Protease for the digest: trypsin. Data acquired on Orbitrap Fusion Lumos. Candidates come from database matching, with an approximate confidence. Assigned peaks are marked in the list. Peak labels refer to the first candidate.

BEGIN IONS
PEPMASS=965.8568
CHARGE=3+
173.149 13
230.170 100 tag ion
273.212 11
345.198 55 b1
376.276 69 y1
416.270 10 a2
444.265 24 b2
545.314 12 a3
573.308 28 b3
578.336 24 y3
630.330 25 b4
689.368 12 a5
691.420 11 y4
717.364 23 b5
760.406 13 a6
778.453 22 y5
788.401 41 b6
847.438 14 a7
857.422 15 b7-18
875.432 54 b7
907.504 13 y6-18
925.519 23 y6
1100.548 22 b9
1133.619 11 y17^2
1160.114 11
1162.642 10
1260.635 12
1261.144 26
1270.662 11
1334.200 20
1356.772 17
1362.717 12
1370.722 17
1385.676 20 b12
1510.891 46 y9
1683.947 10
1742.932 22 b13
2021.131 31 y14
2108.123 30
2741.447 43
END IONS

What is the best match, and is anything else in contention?
(+229.16)-DVEGSASPQIGDK(+229.16)VEFSISDK(+229.16)
Confidence: very strong